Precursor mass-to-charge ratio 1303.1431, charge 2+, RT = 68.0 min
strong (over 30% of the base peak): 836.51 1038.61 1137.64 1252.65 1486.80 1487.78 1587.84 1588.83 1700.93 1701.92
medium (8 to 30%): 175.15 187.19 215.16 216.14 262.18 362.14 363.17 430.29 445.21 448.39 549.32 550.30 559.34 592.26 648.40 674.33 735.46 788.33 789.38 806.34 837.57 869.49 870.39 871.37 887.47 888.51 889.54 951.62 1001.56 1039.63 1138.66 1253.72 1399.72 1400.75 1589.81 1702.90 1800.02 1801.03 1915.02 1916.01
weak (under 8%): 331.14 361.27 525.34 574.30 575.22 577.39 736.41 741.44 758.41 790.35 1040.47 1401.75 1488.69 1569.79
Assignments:
1587.84 y15
1588.83 y15 M+1
1700.93 y16
1701.92 y16 M+1
1486.80 y14
1137.64 y11
1487.78 y14 M+1
1252.65 y12
836.51 y8
1038.61 y10
1399.72 y13
1253.72 y12 M+1
549.32 y5
1138.66 y11 M+1
1039.63 y10 M+1
215.16 b2
1400.75 y13 M+1
1800.02 y17
888.51 b8-NH3
187.19 a2
951.62 y9
806.34 b7
1801.03 y17 M+1
175.15 y1
448.39 y4
735.46 y7
837.57 y8 M+1
559.34 b5-H2O
789.38 b7-NH3
674.33 b6-NH3
550.30 y5 M+1
889.54 b8-NH3 M+1
430.29 y4-H2O
648.40 y6
362.14 b3
1916.01 y18 M+1
1001.56 b9-NH3
887.47 b8-H2O
1915.02 y18
788.33 b7-H2O
1569.79 y15-H2O
577.39 b5
361.27 y3
736.41 y7 M+1
Top candidate: TLFNTNDVITSFDVSDTSVTSSVR (high)
Chemical formula: C111H177N29O43 | Calculated mass: 2604.2555 Da | Mass error: +6.2 ppm | Explained intensity: 83% | Bonds covered: 20 of 23 | Species: Trypanosoma brucei | Measured neutral mass: 2604.272 Da | Order not shown by the fragments: T1-L2, N4-T5, S22-V23

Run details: The sample was obtained from Trypanosoma brucei. Experimental condition: strain: procyclic form 29-13; material: mitochondrial extract; extract: streptavidin pulldown of biotinylated proteins; genotype: parental (no TurboID). Enzyme used for proteolysis: trypsin. Data were collected with HCD fragmentation on Orbitrap Fusion Lumos. Fragment m/z values are accurate only to about 0.5.